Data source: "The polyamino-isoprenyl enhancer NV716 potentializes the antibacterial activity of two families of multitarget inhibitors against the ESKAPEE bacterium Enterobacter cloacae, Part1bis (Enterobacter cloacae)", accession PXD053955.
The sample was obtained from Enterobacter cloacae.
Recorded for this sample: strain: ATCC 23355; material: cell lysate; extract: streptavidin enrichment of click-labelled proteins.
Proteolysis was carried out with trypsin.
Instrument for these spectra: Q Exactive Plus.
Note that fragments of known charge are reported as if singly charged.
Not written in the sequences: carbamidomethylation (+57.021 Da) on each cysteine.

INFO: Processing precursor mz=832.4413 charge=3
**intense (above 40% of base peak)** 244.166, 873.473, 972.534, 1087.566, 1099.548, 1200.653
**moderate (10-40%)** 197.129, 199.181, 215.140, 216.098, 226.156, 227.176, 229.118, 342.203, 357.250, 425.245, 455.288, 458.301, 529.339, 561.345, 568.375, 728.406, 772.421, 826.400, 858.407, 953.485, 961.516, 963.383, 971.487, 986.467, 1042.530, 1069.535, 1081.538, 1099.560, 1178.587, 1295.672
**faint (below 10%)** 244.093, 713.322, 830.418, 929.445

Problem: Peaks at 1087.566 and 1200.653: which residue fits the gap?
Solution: The spacing comes out at 113.087. That corresponds to leucine or isoleucine (L/I), residue mass 113.084.

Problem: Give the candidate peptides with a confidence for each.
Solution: LLIDICGGEAGPVIDVTNEATLPK (99%)

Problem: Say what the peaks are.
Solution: 1087.566: y(10), 873.473: y(8), 1099.548: b(11), 244.166: y(2), 1200.653: y(11), 972.534: y(9), 772.421: y(7), 227.176: b(2), 455.288: b(4), 1042.530: b(10), 199.181: a(2), 342.203: LID internal, 568.375: b(5), 229.118: ID internal, 971.487: b(9), 458.301: y(4), 357.250: y(3), 1295.672: b(13), 226.156: y(2)-H2O, 953.485: b(9)-H2O, 1081.538: b(11)-H2O, 1178.587: b(12)-H2O, 529.339: y(5), 197.129: PV internal, 216.098: TN internal, 728.406: b(6), 215.140: TL internal, 244.093: NE internal

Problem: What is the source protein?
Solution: Phenylalanine--tRNA ligase beta subunit (pheT, A0A4Q2E862), residues 379 to 402.

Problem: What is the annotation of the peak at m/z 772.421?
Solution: The peak at m/z 772.421 comes from y(7), that is, the last 7 residues (NEATLPK), charge 1+.

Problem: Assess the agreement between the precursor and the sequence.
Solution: Theoretical m/z 832.4402; mass error +1.3 ppm.